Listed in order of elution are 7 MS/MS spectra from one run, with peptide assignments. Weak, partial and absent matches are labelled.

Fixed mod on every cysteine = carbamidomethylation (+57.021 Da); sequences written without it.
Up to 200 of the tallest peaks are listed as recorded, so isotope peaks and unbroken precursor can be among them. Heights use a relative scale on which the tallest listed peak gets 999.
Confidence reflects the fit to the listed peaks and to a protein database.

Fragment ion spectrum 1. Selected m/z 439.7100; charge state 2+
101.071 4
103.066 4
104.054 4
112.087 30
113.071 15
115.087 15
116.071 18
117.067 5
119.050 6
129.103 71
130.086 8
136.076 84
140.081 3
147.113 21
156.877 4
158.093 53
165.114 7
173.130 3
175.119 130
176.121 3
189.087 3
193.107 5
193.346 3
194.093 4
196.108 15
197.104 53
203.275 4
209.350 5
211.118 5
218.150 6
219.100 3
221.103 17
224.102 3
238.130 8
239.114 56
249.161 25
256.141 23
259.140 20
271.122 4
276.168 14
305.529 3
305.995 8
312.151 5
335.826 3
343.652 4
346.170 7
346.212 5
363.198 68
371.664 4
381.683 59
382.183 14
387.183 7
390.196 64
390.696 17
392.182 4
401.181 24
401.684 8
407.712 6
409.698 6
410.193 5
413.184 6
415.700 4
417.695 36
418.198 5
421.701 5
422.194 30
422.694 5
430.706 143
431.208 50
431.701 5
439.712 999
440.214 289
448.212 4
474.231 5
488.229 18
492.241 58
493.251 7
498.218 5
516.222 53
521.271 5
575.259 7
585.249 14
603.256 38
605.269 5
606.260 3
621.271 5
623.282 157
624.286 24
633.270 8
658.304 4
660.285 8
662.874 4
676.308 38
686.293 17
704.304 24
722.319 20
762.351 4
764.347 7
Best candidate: (+42.01)-GRMESTR
Reliability: highly likely, 90%
Modifications: acetylation on the N-terminus
Error: -2.4 ppm
Share of listed intensity explained: 79%
Organism: Homo sapiens
Marked peaks: 104.05 imm(M) | 112.09 imm(R-NH3) | 158.09 y1-NH3 | 175.12 y1 | 176.12 y1 M+1 | 189.09 ST internal | 238.13 b2-H2O | 239.11 b2-NH3 | 256.14 b2 | 259.14 y2-NH3 | 276.17 y2 | 343.65 b6-H2O 2+ | 346.17 y3-NH3 | 363.20 y3 | 381.68 y6-NH3 2+ | 382.18 y6-NH3 2+ M+1 | 387.18 b3 | 390.20 y6 2+ | 390.70 y6 2+ M+1 | 430.71 precursor-H2O 2+ | 431.21 precursor-H2O 2+ M+1 | 439.71 precursor 2+ | 440.21 precursor 2+ M+1 | 474.23 y4-H2O | 488.23 a4 | 492.24 y4 | 498.22 b4-H2O | 516.22 b4 | 575.26 a5 | 585.25 b5-H2O | 603.26 b5 | 605.27 y5-H2O | 606.26 y5-NH3 | 623.28 y5 | 624.29 y5 M+1 | 676.31 a6 | 686.29 b6-H2O | 704.30 b6 | 762.35 y6-NH3

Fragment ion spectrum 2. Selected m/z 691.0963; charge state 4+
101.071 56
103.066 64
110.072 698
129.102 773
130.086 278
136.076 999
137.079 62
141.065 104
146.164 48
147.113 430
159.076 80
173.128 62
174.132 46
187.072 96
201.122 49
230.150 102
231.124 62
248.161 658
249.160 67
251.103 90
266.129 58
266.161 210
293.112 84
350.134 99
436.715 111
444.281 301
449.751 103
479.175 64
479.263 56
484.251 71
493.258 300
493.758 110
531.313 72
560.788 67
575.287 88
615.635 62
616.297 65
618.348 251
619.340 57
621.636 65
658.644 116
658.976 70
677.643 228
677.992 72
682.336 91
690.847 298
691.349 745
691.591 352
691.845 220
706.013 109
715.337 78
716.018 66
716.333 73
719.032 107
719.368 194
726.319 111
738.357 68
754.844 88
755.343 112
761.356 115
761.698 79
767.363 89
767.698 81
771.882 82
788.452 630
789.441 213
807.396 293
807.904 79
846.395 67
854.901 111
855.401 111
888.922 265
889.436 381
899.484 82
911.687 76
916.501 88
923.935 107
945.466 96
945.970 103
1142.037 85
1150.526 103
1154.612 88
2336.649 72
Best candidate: none found

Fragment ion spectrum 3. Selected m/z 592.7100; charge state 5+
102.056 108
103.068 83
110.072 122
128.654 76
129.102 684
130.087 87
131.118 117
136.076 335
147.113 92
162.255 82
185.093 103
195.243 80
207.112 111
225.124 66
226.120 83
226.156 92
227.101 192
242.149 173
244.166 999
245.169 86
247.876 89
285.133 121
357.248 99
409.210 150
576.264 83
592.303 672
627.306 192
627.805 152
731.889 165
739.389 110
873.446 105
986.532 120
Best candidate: LQFHNVKPECLEAYNKICQEVLPK picked at isotope +2
Reliability: highly likely, 90%
Modifications: only the fixed ones
Share of listed intensity explained: 82%
Organism: Homo sapiens
Marked peaks: 102.06 imm(E) | 110.07 imm(H) | 129.10 y1-H2O | 130.09 y1-NH3 | 136.08 imm(Y) | 147.11 y1 | 225.12 b2-NH3 | 226.16 y2-H2O | 227.10 PE internal | 242.15 b2 | 244.17 y2 | 245.17 y2 M+1 | 285.13 FH internal | 357.25 y3 | 592.30 precursor 5+ | 627.31 b10 2+ | 627.81 b10 2+ M+1 | 731.89 y12 2+ | 739.39 b6 | 873.45 y7 | 986.53 y8

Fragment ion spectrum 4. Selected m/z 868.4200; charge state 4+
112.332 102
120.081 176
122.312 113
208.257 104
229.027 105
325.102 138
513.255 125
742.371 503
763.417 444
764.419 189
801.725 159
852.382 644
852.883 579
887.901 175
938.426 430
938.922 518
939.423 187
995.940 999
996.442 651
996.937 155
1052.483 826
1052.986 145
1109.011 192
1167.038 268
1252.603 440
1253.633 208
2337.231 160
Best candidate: IRIDDEPANLDILDTAGQAEFTAMRDQYMR picked at isotope +2
Reliability: about even, 60%
Marked peaks: 120.08 imm(F) | 742.37 b6 | 852.38 y14 2+ | 852.88 y14 2+ M+1 | 887.90 y15 2+ | 938.43 y16 2+ | 938.92 y16 2+ M+1 | 939.42 y16 2+ M+2 | 995.94 y17 2+ | 996.44 y17 2+ M+1 | 996.94 y17 2+ M+2 | 1052.48 y18 2+ | 1052.99 y18 2+ M+1 | 1252.60 b11

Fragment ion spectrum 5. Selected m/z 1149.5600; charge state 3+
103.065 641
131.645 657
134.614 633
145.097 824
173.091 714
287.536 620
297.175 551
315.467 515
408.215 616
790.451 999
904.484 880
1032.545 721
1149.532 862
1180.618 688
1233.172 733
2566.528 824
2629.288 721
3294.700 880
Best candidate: TAVSCLSQNDWKLDVATDNFFQNPELYIR picked at isotope +2
Reliability: about even, 45%
Not ruled out: TAVSCLSQNDWKLDVATDN(+0.98)FFQNPELYIR picked at isotope +1 [less likely, 5%]
Marked peaks, assuming the first: 145.10 a2 | 173.09 b2 | 790.45 y6 | 904.48 y7 | 1032.55 y8

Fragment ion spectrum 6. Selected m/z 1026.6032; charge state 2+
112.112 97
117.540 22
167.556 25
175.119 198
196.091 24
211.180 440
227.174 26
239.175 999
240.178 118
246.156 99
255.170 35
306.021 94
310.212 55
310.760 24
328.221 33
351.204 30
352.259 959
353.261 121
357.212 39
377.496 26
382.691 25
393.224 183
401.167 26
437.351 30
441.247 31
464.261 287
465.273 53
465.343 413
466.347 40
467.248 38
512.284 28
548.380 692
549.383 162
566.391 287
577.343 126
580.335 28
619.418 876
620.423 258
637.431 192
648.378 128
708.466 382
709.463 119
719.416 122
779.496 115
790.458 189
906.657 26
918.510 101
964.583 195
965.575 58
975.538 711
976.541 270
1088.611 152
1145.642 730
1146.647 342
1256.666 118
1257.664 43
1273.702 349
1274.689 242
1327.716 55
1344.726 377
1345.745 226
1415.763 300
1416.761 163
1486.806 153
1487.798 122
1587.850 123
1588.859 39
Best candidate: (+26.02)-VIILTAAAQGIGQAAALAFAR
Reliability: highly likely, 90%
Modifications: an acetaldehyde adduct on the N-terminus
Error: +1.3 ppm
Share of listed intensity explained: 91%
Organism: Homo sapiens
Marked peaks: 175.12 y1 | 211.18 a2 | 227.17 II internal | 239.18 b2 | 240.18 b2 M+1 | 246.16 y2 | 310.21 ILT-H2O internal | 328.22 ILT internal | 352.26 b3 | 353.26 b3 M+1 | 357.21 LTAA internal | 393.22 y3 | 437.35 a4 | 464.26 y4 | 465.34 b4 | 466.35 b4 M+1 | 548.38 b5-H2O | 549.38 b5-H2O M+1 | 566.39 b5 | 577.34 y5 | 619.42 b6-H2O | 620.42 b6-H2O M+1 | 637.43 b6 | 648.38 y6 | 708.47 b7 | 709.46 b7 M+1 | 719.42 y7 | 779.50 b8 | 790.46 y8 | 918.51 y9 | 964.58 b10 | 975.54 y10 | 976.54 y10 M+1 | 1088.61 y11 | 1145.64 y12 | 1146.65 y12 M+1 | 1256.67 y13-NH3 | 1257.66 y13-NH3 M+1 | 1273.70 y13 | 1327.72 y14-NH3 | 1344.73 y14 | 1415.76 y15 | 1416.76 y15 M+1 | 1486.81 y16 | 1487.80 y16 M+1 | 1587.85 y17 | 1588.86 y17 M+1

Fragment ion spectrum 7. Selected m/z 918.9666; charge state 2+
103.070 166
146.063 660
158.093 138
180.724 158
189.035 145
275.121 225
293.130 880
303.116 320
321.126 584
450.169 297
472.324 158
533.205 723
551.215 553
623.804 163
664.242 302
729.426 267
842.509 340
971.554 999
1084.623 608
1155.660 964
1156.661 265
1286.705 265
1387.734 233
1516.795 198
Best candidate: (+42.01)-MFETMAIEIEQLLAR
Reliability: highly likely, 85%
Modifications: acetylation on the N-terminus
Error: +1.4 ppm
Share of listed intensity explained: 91%
Organism: Homo sapiens
Marked peaks: 146.06 a1 | 158.09 y1-NH3 | 293.13 a2 | 303.12 b2-H2O | 321.13 b2 | 450.17 b3 | 472.32 y4 | 533.21 b4-H2O | 551.22 b4 | 664.24 b5-H2O | 729.43 y6 | 842.51 y7 | 971.55 y8 | 1084.62 y9 | 1155.66 y10 | 1156.66 y10 M+1 | 1286.71 y11 | 1387.73 y12 | 1516.80 y13

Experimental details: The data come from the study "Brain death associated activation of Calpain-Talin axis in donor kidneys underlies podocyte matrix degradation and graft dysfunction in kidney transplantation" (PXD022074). The origin of the sample is Homo sapiens. The protease here was trypsin. The measurements were made on Q Exactive HF.